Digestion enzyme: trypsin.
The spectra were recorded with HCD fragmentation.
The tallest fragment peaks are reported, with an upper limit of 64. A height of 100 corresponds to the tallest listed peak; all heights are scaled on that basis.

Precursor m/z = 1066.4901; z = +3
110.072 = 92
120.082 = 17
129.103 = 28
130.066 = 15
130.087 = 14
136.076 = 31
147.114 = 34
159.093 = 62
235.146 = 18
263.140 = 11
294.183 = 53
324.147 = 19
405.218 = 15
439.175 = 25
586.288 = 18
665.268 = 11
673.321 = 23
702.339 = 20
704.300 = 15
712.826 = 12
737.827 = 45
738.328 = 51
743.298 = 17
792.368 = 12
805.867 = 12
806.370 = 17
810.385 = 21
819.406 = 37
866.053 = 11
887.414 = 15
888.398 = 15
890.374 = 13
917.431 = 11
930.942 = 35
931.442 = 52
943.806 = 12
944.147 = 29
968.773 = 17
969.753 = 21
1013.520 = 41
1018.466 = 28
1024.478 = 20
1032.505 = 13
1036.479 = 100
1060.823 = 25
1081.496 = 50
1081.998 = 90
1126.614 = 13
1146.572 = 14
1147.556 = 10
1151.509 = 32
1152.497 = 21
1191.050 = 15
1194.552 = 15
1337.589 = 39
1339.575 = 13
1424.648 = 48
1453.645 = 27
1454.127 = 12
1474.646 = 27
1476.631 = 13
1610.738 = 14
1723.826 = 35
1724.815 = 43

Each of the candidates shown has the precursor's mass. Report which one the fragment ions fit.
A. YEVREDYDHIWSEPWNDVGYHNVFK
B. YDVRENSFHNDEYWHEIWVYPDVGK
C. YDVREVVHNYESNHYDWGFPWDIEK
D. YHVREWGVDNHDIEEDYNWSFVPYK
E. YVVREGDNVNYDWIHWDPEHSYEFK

E.

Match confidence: firm, 99%
Peak assignments:
imm. H	110.072
imm. F	120.082
y1-H2O	129.103
y1-NH3	130.087
imm. Y	136.076
y1	147.114
imm. W	159.093
a2	235.146
b2	263.140
y2	294.183
int HW	324.147
y3-H2O	405.218
int HWD	439.175
y4	586.288
y5	673.321
b12^2	712.826
y11^2	737.827
y11^2 isotope	738.328
int PEHSYE	743.298
y6-H2O	792.368
b13^2	805.867
b13^2 isotope	806.370
y6	810.385
b7	819.406
y13^2	887.414
b15^2	930.942
b15^2 isotope	931.442
y8-H2O	1018.466
b9	1032.505
y8	1036.479
prec-NH3^3	1060.823
b17^2	1081.496
b17^2 isotope	1081.998
b10	1146.572
y9	1151.509
b19^2	1194.552
y10	1337.589
b12	1424.648
y11	1474.646
b13	1610.738
b14	1723.826
b14 isotope	1724.815